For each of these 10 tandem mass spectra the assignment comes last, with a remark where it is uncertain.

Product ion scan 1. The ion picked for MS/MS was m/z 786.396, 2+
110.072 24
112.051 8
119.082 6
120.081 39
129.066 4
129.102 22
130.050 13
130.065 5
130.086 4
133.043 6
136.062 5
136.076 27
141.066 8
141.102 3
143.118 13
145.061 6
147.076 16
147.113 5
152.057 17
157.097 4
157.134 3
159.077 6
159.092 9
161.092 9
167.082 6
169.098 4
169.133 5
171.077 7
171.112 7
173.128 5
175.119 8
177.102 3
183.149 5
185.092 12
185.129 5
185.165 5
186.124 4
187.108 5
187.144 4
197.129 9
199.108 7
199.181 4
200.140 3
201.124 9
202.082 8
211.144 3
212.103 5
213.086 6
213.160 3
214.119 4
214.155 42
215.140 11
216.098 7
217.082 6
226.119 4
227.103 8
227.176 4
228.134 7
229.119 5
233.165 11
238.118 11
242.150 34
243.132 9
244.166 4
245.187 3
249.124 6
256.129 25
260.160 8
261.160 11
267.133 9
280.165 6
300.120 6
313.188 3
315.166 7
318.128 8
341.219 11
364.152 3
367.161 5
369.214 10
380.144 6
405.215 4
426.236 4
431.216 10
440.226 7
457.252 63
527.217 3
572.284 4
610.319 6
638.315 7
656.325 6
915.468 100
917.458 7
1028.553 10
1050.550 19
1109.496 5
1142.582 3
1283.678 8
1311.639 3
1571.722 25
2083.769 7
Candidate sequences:
* GTEPSALPFVDPNAR as its M+1 isotope (80%)
Neutral mass: 1570.777 Da (M+1 peak)
Identified fragments:
  915.468 y8
  457.252 y4
  120.081 F immonium
  256.129 PSA internal
  238.118 PSA-H2O internal
  369.214 PSAL internal
  1028.553 y9
  1283.678 y12
  175.119 y1
  141.066 b2-H2O
  440.226 y4-NH3
  638.315 b7-H2O
  159.077 b2
  656.325 b7
  367.161 b4-H2O
  572.284 y5

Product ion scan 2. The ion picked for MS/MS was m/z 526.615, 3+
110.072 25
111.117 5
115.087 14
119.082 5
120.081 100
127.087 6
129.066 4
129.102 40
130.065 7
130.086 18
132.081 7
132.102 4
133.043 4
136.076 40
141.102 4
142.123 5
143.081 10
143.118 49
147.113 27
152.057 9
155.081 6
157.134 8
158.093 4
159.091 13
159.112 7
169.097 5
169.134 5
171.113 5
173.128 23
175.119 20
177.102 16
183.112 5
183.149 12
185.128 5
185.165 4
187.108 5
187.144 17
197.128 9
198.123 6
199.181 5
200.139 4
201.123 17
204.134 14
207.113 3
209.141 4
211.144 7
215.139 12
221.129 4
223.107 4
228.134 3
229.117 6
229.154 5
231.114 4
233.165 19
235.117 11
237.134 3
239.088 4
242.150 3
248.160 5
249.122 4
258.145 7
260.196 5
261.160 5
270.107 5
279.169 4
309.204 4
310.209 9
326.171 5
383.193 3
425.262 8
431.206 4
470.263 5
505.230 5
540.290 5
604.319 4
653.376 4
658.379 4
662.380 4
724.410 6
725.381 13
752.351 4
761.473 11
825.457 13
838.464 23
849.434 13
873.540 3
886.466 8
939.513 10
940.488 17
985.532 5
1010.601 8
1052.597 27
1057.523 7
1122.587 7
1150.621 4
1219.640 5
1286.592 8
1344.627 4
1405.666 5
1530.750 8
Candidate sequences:
* AALDGPLDTALDHLR (90%)
Modifications: none; Theoretical neutral mass: 1576.8209 Da; Neutral mass: 1576.823 Da
Identified fragments:
  110.072 H immonium
  175.119 y1
  940.488 y8
  115.087 a2
  825.457 y7
  143.081 b2
  425.262 y3
  724.410 y6
  540.290 y4
  1150.621 y10
  653.376 y5
  604.319 y11²⁺
  158.093 y1-NH3

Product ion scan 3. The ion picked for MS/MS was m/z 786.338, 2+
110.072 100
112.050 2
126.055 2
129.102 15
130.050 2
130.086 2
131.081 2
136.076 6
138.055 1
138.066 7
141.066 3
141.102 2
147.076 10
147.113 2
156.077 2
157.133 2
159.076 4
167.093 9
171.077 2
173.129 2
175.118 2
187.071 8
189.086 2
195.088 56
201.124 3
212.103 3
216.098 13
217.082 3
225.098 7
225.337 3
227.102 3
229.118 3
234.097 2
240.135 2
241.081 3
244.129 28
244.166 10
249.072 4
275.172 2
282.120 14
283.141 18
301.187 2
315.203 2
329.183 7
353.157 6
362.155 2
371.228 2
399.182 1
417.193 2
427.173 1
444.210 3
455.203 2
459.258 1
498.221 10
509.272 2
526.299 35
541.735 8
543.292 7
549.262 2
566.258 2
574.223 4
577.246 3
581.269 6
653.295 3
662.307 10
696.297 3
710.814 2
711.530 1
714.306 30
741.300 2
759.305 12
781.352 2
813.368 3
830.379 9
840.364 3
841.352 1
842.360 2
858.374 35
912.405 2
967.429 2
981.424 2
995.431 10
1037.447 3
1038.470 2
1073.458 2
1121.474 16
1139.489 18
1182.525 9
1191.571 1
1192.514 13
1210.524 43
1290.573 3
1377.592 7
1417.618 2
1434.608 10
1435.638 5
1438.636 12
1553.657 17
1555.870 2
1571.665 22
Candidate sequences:
* HGSYENAVHSGALDD (99%)
Modifications: none; Theoretical neutral mass: 1570.6648 Da; Neutral mass: 1570.661 Da
Identified fragments:
  110.072 H immonium
  195.088 b2
  1210.524 b12
  858.374 b8
  714.306 y7
  1571.665 parent
  1139.489 b11
  1121.474 b11-H2O
  282.120 b3
  216.098 SGA internal
  1192.514 b12-H2O
  759.305 b7
  1438.636 b14
  1434.608 y14
  498.221 b9²⁺
  995.431 b9
  662.307 b13²⁺
  1182.525 a12
  167.093 a2
  830.379 a8
  541.735 b10²⁺
  1377.592 y13
  329.183 SGAL internal
  225.098 HS internal
  136.076 Y immonium
  353.157 HSGA internal
  574.223 b5
  249.072 y2
  577.246 y6
  696.297 y7-H2O
  229.118 LD internal
  813.368 y8
  201.124 LD-CO internal
  840.364 b8-H2O
  981.424 y10-NH3
  362.155 y3
  741.300 b7-H2O
  710.814 b14-H2O²⁺
  841.352 b8-NH3
  427.173 b4-H2O

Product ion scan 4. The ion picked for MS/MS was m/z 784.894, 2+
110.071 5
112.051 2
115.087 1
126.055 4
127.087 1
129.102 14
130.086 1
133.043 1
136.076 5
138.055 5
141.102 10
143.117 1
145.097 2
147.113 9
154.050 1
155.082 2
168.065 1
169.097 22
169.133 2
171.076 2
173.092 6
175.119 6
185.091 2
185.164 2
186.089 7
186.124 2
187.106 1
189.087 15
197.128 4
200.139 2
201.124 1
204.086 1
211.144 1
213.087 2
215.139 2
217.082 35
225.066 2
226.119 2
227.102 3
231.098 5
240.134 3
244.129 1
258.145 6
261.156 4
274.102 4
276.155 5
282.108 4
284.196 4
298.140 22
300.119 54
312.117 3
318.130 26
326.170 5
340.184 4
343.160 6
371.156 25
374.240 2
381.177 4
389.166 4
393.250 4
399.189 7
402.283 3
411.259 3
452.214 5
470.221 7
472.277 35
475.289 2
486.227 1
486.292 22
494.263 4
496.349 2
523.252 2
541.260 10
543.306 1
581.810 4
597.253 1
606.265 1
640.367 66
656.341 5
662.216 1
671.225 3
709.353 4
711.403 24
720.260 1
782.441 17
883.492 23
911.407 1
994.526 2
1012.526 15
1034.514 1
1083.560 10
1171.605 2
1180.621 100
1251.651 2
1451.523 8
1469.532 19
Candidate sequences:
* SETAPAETAAPAPVEK (99%)
Modifications: none; Theoretical neutral mass: 1567.7730 Da; Neutral mass: 1567.773 Da
Identified fragments:
  1180.621 y12
  640.367 y6
  300.119 b3-H2O
  217.082 b2
  472.277 y4
  318.130 b3
  371.156 b4-H2O
  711.403 y7
  883.492 y9
  298.140 PAE internal
  169.097 AP internal
  782.441 y8
  189.087 a2
  1012.526 y10
  129.102 y1-H2O
  141.102 AP-CO internal
  541.260 PAETAA internal
  1083.560 y11
  147.113 y1
  399.189 ETAP internal
  258.145 y2-H2O
  173.092 TA internal
  276.155 y2
  326.170 PVE internal
  231.098 ET internal
  389.166 b4
  197.128 PV internal
  494.263 PAPVE internal
  581.810 y12-H2O²⁺
  240.134 APA internal
  155.082 TA-H2O internal
  169.133 PV-CO internal
  213.087 ET-H2O internal
  226.119 TAA-H2O internal
  145.097 TA-CO internal
  1251.651 y13
  994.526 y10-H2O
  130.086 y1-NH3
  911.407 b10-H2O
  244.129 TAA internal

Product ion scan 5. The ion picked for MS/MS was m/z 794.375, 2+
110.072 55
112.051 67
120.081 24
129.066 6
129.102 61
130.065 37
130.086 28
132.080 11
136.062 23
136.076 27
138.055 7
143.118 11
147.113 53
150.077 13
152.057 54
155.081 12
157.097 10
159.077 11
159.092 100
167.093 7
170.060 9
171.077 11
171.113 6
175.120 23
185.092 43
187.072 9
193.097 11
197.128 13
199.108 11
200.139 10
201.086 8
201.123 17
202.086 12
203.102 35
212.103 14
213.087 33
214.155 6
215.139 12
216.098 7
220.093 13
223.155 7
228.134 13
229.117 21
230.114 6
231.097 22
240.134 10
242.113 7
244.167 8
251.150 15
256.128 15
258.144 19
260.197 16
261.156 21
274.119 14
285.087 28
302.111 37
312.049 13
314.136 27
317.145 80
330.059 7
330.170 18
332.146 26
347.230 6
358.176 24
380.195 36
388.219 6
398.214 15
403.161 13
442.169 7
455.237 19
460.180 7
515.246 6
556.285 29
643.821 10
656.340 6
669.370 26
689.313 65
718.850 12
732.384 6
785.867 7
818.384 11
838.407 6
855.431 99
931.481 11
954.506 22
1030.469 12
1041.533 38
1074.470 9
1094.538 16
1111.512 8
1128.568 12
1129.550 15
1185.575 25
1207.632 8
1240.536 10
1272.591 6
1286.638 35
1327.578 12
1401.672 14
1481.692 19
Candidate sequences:
* WDSAYQNYTQALK (90%)
Modifications: none; Theoretical neutral mass: 1586.7365 Da; Neutral mass: 1586.735 Da
Identified fragments:
  159.092 W immonium
  129.102 y1-H2O
  147.113 y1
  302.111 b2
  1286.638 y11
  130.086 y1-NH3
  136.076 Y immonium
  260.197 y2
  274.119 a2
  1401.672 y12
  1128.568 y9
  643.821 y11²⁺
  442.169 b4-H2O
  785.867 parent-NH3²⁺
  460.180 b4

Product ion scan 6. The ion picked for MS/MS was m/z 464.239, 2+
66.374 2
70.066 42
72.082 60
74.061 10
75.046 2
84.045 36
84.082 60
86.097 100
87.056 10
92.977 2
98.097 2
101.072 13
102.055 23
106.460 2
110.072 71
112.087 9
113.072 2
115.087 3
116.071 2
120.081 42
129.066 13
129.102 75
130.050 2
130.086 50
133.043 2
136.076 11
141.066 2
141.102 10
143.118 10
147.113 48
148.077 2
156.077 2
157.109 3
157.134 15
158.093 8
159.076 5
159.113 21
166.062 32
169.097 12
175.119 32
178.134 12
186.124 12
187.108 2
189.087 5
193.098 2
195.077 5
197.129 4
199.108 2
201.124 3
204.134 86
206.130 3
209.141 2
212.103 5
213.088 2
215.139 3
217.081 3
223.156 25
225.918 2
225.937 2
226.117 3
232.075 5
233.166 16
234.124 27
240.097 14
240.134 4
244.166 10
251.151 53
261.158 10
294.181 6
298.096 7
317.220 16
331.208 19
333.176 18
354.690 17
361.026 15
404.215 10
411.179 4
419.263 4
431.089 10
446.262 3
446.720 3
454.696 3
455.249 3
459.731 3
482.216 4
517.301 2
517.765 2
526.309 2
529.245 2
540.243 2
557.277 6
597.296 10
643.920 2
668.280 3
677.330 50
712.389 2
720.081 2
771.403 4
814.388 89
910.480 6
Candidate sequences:
* LHC[Carbamidomethyl]ALGEK (85%)
* LHC[Carbamidomethyl]ALEGK (15%)
Two adjacent residues could be the other way round.
Modifications: carbamidomethylation on C3; Theoretical neutral mass: 926.4644 Da; Neutral mass: 926.463 Da
Identified fragments for the first candidate:
  86.097 L/I immonium
  814.388 y7
  129.102 y1-H2O
  110.072 H immonium
  84.082 K-NH3 immonium
  251.151 b2
  677.330 y6
  130.086 y1-NH3
  147.113 y1
  84.045 E-H2O immonium
  223.156 a2
  102.055 E immonium
  333.176 y3
  411.179 b3
  482.216 b4
  446.262 y4
  133.043 C(cam) immonium
  517.301 y5

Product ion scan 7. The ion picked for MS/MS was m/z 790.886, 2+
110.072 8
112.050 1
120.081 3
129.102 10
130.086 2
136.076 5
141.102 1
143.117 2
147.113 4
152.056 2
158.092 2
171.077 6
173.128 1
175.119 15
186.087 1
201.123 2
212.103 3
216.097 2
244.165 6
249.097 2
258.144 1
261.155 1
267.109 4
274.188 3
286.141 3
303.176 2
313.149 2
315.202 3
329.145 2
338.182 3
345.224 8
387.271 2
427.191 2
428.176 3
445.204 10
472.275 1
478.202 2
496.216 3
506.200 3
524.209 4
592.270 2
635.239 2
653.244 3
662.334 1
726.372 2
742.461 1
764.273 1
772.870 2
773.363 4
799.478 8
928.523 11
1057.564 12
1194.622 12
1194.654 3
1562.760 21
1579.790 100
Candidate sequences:
* EGAEHEEGGNAILVR (99%)
Modifications: none; Theoretical neutral mass: 1579.7590 Da; Neutral mass: 1579.757 Da
Identified fragments:
  175.119 y1
  1194.622 y11
  1057.564 y10
  928.523 y9
  110.072 H immonium
  799.478 y8
  524.209 b5
  496.216 a5
  274.188 y2
  506.200 b5-H2O
  387.271 y3
  635.239 b6-H2O
  158.092 y1-NH3
  726.372 y14²⁺
  742.461 y7
  662.334 y12²⁺

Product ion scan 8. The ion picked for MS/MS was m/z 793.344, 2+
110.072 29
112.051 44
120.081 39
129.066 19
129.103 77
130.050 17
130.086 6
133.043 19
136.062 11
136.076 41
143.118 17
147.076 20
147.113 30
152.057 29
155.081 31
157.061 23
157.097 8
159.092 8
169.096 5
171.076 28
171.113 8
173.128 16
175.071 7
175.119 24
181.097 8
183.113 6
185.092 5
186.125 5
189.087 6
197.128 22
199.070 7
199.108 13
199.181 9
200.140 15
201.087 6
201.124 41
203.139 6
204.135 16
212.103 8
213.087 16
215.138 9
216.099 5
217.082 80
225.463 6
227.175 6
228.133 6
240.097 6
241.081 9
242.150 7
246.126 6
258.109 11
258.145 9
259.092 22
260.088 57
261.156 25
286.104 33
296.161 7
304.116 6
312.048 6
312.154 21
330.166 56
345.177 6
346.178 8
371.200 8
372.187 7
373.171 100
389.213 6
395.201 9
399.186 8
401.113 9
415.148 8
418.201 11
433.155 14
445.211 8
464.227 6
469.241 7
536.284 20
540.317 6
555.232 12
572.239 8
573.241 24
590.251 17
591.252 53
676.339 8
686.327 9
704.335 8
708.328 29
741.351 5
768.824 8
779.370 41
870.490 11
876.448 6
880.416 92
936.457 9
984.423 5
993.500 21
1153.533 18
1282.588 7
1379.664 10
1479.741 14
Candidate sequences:
* QSSDEPYQDFVDR (90%)
Modifications: none; Theoretical neutral mass: 1584.6692 Da; Neutral mass: 1584.673 Da
Identified fragments:
  136.076 Y immonium
  779.370 y6
  120.081 F immonium
  286.104 b3-NH3
  175.119 y1
  536.284 y4
  199.070 b2-NH3
  372.187 y3-NH3
  389.213 y3
  216.099 b2

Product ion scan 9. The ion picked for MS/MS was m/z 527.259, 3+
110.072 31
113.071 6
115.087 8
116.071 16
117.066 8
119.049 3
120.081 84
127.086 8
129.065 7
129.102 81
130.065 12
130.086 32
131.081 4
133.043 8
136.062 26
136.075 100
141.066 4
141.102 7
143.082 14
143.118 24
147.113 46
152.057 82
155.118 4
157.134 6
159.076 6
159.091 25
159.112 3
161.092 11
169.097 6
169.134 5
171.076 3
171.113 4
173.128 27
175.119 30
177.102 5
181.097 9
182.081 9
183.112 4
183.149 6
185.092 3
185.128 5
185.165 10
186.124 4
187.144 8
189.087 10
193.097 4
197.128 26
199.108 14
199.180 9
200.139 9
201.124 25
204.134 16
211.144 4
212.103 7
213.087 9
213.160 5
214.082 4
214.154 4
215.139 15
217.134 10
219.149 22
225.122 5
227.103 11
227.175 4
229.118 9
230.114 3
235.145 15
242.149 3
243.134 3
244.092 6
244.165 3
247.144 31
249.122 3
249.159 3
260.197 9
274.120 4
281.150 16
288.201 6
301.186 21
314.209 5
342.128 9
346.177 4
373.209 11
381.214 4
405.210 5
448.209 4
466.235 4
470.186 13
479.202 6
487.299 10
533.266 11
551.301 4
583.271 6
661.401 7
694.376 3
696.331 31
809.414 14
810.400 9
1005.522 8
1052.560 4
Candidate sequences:
* STPEDQILYQTER (99%)
Modifications: none; Theoretical neutral mass: 1578.7526 Da; Neutral mass: 1578.755 Da
Identified fragments:
  136.075 Y immonium
  696.331 y5
  175.119 y1
  809.414 y6
  533.266 y4
  161.092 a2
  189.087 b2
  405.210 y3
  171.076 b2-H2O

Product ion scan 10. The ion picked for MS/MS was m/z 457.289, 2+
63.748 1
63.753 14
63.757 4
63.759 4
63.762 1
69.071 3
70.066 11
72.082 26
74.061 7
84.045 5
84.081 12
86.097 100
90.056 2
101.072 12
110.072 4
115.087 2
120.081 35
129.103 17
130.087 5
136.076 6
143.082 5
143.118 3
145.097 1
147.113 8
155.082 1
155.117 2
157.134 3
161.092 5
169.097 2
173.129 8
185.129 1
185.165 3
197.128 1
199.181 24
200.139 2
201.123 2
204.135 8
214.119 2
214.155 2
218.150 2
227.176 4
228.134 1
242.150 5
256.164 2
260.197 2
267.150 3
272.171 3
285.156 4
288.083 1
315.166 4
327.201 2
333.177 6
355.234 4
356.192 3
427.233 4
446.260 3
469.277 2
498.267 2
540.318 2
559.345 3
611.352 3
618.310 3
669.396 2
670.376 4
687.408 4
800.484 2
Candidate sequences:
* IIQLIEGK (99%)
Modifications: none; Theoretical neutral mass: 912.5644 Da; Neutral mass: 912.563 Da
Identified fragments:
  86.097 L/I immonium
  199.181 a2
  129.103 y1-H2O
  101.072 Q immonium
  84.081 K-NH3 immonium
  147.113 y1
  204.135 y2
  333.177 y3
  130.087 y1-NH3
  242.150 IQ internal
  84.045 E-H2O immonium
  227.176 b2
  315.166 y3-H2O
  670.376 y6-NH3
  687.408 y6
  355.234 b3
  559.345 y5
  446.260 y4
  800.484 y7
  214.155 IQ-CO internal
  669.396 y6-H2O

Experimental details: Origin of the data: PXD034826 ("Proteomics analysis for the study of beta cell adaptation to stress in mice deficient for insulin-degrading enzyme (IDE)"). The analysed material came from Mus musculus. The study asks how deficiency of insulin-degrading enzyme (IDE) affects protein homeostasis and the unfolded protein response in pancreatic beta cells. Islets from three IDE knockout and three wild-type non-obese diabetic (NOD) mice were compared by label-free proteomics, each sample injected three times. Islets (~100 per mouse) lysed in RIPA, ethanol-precipitated, reduced/alkylated (TCEP/CAA), trypsin digested; nanoLC on 50 cm C18 column, 180 min gradient, Q Exactive Plus, top-10 data-dependent HCD, triplicate injections. Enzyme: trypsin. Fragment m/z values are singly charged equivalents where a charge could be assigned, and as recorded otherwise.